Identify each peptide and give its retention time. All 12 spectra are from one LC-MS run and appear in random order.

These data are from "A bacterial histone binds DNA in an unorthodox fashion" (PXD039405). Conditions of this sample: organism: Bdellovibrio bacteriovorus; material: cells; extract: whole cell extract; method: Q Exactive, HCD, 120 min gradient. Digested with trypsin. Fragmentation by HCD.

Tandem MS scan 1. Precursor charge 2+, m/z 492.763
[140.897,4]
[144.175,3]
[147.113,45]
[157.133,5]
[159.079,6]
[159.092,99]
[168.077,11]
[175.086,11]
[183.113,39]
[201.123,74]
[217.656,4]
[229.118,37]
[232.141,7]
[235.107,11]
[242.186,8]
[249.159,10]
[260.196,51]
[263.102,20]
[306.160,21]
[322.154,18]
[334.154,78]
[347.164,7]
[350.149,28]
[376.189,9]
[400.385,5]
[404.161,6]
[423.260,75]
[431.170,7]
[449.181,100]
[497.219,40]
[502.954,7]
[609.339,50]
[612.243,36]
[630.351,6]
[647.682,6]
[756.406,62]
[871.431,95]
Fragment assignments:
- y1, 147.113
- imm W, 159.092
- a2, 201.123
- b2, 229.118
- int DF-CO, 235.107
- y2-H2O, 242.186
- y2, 260.196
- int DF, 263.102
- int FW-CO, 306.160
- int WY-CO, 322.154
- int FW, 334.154
- int WY, 350.149
- b3, 376.189
- y3, 423.260
- int DFW, 449.181
- int FWY, 497.219
- y4, 609.339
- int DFWY, 612.243
- y5, 756.406
- y6, 871.431
Best hit: IDFWYLK
How sure: almost certain
Next best: none found
RT (min): 125.2

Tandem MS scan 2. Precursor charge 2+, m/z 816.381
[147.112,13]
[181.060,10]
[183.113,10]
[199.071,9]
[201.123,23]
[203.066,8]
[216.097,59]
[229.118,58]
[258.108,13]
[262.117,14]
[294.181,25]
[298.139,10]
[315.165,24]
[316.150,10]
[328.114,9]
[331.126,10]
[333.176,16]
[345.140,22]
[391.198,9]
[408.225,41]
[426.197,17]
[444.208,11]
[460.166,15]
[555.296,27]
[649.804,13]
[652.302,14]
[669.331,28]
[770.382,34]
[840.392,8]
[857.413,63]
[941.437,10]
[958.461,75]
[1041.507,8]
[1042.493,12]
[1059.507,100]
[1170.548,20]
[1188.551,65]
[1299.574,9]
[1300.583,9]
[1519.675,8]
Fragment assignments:
- y1, 147.112
- a2, 201.123
- int DS, 203.066
- int SQ, 216.097
- b2, 229.118
- int QE, 258.108
- int NF, 262.117
- y2, 294.181
- b3-H2O, 298.139
- b3, 316.150
- int DSQ, 331.126
- int SQE, 345.140
- y3-NH3, 391.198
- y3, 408.225
- b4-H2O, 426.197
- b4, 444.208
- int DSQE, 460.166
- y4, 555.296
- y11-H2O²⁺, 649.804
- y5-NH3, 652.302
- y5, 669.331
- y6, 770.382
- y7-NH3, 840.392
- y7, 857.413
- y8-NH3, 941.437
- y8, 958.461
- y9-H2O, 1041.507
- y9, 1059.507
- y10-H2O, 1170.548
- y10, 1188.551
- y11-NH3, 1299.574
- y11-NH3 13C, 1300.583
Best hit: LDSQETTSTNFNFK
How sure: almost certain
Next best: none found
RT (min): 83.2

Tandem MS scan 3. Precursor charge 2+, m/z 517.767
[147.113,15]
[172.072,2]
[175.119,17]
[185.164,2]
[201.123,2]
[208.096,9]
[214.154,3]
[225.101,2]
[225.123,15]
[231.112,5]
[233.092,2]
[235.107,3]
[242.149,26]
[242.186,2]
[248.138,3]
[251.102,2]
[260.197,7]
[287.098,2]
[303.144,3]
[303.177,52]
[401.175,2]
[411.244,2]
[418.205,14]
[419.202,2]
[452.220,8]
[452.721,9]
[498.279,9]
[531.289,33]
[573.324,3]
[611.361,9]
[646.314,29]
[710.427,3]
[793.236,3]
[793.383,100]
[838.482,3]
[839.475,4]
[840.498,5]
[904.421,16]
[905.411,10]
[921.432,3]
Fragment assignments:
- y1, 175.119
- a2, 214.154
- b2-NH3, 225.123
- b2, 242.149
- y3, 303.177
- y4-NH3, 401.175
- y4, 418.205
- y8-H2O²⁺, 452.220
- y8-H2O²⁺ 13C, 452.721
- y5, 531.289
- y6, 646.314
- y7, 793.383
- y8-NH3, 904.421
Best hit: LQFDIDGAR
How sure: almost certain
Next best: none found
RT (min): 92.6

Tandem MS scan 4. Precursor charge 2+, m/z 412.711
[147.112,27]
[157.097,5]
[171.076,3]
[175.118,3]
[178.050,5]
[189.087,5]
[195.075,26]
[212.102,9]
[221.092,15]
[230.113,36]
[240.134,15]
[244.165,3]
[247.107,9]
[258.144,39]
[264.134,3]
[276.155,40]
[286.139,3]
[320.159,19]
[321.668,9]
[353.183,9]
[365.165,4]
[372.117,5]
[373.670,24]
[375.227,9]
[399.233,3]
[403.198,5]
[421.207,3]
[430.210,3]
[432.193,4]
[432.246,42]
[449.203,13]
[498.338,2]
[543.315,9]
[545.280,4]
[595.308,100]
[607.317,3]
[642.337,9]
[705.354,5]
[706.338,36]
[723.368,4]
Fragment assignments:
- y1, 147.112
- int GV, 157.097
- b2-H2O, 212.102
- int YG, 221.092
- b2, 230.113
- y2-H2O, 258.144
- y2, 276.155
- int GVE, 286.139
- int YGV, 320.159
- y6-H2O²⁺, 353.183
- y3, 375.227
- b4-H2O, 432.193
- y4, 432.246
- int YGVE, 449.203
- y5, 595.308
- y6-H2O, 705.354
- y6-NH3, 706.338
- y6, 723.368
Best hit: TQYGVEK
How sure: almost certain
Next best: none found
RT (min): 38.1

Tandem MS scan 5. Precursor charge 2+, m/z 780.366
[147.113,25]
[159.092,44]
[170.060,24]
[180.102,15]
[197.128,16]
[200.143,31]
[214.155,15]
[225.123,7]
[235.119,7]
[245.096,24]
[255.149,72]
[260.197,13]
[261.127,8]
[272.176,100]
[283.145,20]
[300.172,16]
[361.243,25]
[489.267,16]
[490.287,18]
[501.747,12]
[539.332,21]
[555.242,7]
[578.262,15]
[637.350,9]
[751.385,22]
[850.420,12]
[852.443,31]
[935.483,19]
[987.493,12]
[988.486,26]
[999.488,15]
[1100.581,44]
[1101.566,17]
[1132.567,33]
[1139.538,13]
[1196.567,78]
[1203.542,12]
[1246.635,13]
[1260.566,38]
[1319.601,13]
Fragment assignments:
- y1, 147.113
- imm W, 159.092
- y2, 260.197
- a2, 272.176
- b2, 300.172
- y3, 361.243
- y4, 490.287
- y5, 637.350
- y6, 751.385
- y7, 852.443
- y8-CH4SO, 935.483
- y8, 999.488
- y10-CH4SO, 1139.538
- y11-CH4SO, 1196.567
- y10, 1203.542
- y11, 1260.566
Best hit: WLGGM(+15.99)M(+15.99)TNFETIK
How sure: almost certain
Next best: none found
RT (min): 99.2

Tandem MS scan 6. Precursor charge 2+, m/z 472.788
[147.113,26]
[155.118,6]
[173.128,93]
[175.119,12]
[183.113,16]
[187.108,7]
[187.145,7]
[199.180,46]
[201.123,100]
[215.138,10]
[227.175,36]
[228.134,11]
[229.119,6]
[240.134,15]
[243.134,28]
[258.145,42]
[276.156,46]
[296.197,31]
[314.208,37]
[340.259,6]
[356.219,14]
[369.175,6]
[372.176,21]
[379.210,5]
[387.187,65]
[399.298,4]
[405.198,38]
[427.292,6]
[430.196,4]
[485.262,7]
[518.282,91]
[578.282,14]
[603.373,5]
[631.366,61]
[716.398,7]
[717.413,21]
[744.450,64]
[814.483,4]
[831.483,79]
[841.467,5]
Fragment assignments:
- y1, 147.113
- a2, 173.128
- b2-H2O, 183.113
- int LI-CO, 199.180
- b2, 201.123
- int IE-CO, 215.138
- int LI, 227.175
- int IE, 243.134
- y2-H2O, 258.145
- y2, 276.156
- b3-H2O, 296.197
- b3, 314.208
- int LII, 340.259
- int IIE, 356.219
- int IEE, 372.176
- y3-H2O, 387.187
- a4, 399.298
- y3, 405.198
- b4, 427.292
- int IIEE, 485.262
- y4, 518.282
- y5, 631.366
- y6, 744.450
- y7, 831.483
Best hit: LSLIIEEK
How sure: almost certain
Next best: none found
RT (min): 92.0

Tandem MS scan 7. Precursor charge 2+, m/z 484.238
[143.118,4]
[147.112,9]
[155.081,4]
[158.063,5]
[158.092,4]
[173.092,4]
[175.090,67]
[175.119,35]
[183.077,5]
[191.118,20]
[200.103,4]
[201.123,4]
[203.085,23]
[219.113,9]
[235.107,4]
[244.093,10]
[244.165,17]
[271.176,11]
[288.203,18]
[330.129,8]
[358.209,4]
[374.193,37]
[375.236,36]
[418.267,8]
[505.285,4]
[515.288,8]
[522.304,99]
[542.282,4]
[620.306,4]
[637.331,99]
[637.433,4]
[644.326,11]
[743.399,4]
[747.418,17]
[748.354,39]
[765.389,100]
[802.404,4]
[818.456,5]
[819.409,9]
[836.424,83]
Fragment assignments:
- y1-NH3, 158.092
- a2, 175.090
- y1, 175.119
- int AQ, 200.103
- int SL, 201.123
- b2, 203.085
- int FS, 235.107
- int QD, 244.093
- y2-NH3, 271.176
- y2, 288.203
- y3-NH3, 358.209
- y6-H2O²⁺, 374.193
- y3, 375.236
- y4, 522.304
- y5-NH3, 620.306
- y5, 637.331
- y6, 765.389
- y7, 836.424
Best hit: MAQDFSLR
How sure: almost certain
Next best: none found
RT (min): 74.8

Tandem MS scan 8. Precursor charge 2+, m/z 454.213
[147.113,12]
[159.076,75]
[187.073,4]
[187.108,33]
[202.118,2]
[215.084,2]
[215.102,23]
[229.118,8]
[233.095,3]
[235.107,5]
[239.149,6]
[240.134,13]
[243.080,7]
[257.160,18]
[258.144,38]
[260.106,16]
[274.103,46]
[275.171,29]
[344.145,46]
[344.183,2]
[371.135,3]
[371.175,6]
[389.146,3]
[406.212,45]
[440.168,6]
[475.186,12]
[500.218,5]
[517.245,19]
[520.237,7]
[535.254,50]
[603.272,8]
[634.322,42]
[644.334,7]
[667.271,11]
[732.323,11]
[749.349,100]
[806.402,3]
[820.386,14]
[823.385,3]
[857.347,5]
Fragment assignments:
- y1, 147.113
- b2, 159.076
- int AD, 187.073
- int DV-CO, 187.108
- int DV, 215.102
- int VE, 229.118
- y2-H2O, 257.160
- y2-NH3, 258.144
- int MQ, 260.106
- b3, 274.103
- y2, 275.171
- int DVE, 344.145
- int EMQ-H2O, 371.135
- int EMQ, 389.146
- y3, 406.212
- int DVEM, 475.186
- y4-H2O, 517.245
- y4, 535.254
- y5, 634.322
- y6-NH3, 732.323
- y6, 749.349
- y7, 820.386
Best hit: SADVEMQK
How sure: almost certain
Next best: none found
RT (min): 37.8

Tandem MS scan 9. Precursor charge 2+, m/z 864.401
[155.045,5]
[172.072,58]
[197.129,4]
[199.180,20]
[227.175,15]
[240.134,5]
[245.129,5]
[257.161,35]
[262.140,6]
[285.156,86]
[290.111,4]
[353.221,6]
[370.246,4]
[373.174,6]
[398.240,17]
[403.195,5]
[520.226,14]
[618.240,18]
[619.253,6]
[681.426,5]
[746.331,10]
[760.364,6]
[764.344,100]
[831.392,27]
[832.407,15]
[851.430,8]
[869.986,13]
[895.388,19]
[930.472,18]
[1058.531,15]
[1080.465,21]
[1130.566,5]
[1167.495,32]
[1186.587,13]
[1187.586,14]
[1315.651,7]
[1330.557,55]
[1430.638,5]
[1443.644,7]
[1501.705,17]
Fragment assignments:
- b2-NH3, 155.045
- b2, 172.072
- int II-CO, 199.180
- int II, 227.175
- int PF, 245.129
- a3, 257.161
- y2, 262.140
- b3, 285.156
- a4, 370.246
- y3-H2O, 373.174
- b4, 398.240
- y4, 520.226
- int PFEED, 618.240
- y6-H2O, 746.331
- y6, 764.344
- y7, 895.388
- y9, 1080.465
- y10, 1167.495
- y11, 1330.557
- y12, 1443.644
Best hit: GNIIYSGQMPFEEDK
How sure: almost certain
Next best: none found
RT (min): 111.0

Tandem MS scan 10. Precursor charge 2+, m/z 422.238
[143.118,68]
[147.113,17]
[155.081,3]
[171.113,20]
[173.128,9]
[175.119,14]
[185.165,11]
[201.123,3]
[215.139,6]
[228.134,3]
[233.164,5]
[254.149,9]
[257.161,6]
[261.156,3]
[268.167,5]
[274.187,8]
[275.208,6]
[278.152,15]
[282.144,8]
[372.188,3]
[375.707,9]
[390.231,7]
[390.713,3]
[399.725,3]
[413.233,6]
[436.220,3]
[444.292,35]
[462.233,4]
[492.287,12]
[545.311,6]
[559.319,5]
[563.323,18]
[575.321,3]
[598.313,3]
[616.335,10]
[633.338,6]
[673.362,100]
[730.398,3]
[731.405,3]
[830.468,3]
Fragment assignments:
- a2, 143.118
- b2, 171.113
- y1, 175.119
- b3, 228.134
- y2-NH3, 257.161
- y2, 274.187
- parent-H2O²⁺, 413.233
- y4, 444.292
- y5, 559.319
- y6, 616.335
- y7, 673.362
Best hit: GLGGDGIVR
How sure: almost certain
Next best: none found
RT (min): 59.4

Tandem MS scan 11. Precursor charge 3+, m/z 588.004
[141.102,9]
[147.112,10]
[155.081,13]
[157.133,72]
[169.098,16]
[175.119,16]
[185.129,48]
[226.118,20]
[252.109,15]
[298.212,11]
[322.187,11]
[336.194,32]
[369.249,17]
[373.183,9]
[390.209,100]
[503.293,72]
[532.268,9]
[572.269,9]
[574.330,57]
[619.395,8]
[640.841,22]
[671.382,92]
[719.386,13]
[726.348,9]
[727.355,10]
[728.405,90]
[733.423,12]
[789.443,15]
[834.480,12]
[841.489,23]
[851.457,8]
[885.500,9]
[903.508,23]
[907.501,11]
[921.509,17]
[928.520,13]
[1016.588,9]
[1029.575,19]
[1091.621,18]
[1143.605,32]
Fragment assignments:
- int PA-CO, 141.102
- int GP, 155.081
- a2, 157.133
- int PA, 169.098
- y1, 175.119
- b2, 185.129
- int GPA, 226.118
- int HN, 252.109
- b3, 298.212
- int AIH, 322.187
- y7²⁺, 336.194
- b4, 369.249
- y4-NH3, 373.183
- y4, 390.209
- y5, 503.293
- y6, 574.330
- b6, 619.395
- y13²⁺, 640.841
- y7, 671.382
- y8, 728.405
- y16²⁺, 789.443
- b8, 834.480
- y9, 841.489
- b9-H2O, 903.508
- b9, 921.509
- y10, 928.520
- b10-H2O, 1016.588
- y11, 1029.575
- b11, 1091.621
- y12, 1143.605
Best hit: AIIAIHNTSLGPALGGTR
How sure: almost certain
Next best: none found
RT (min): 91.7

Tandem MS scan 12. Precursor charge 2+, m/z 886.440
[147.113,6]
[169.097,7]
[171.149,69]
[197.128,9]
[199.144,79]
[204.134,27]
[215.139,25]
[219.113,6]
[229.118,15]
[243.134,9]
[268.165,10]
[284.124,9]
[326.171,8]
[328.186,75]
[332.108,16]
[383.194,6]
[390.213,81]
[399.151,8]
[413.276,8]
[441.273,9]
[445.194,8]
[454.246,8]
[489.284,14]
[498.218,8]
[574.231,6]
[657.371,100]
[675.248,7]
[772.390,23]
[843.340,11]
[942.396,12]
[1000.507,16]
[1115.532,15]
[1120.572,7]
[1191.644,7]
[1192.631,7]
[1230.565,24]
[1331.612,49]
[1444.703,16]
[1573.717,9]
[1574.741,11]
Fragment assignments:
- y1, 147.113
- int PA, 169.097
- a2, 171.149
- int IT-H2O, 197.128
- b2, 199.144
- y2, 204.134
- int IT, 215.139
- int VE, 229.118
- int EI, 243.134
- int PAV, 268.165
- int DPA, 284.124
- b3, 328.186
- int TDD, 332.108
- int DPAV, 383.194
- y3, 390.213
- int DDPA, 399.151
- a4, 413.276
- b4, 441.273
- int ITDD, 445.194
- int PAVW, 454.246
- y4, 489.284
- y6, 657.371
- y7, 772.390
- y9, 1000.507
- y11, 1230.565
- y12, 1331.612
- y13, 1444.703
- y14, 1573.717
Best hit: VVEITDDIDDPAVWGK
How sure: almost certain
Next best: none found
RT (min): 124.3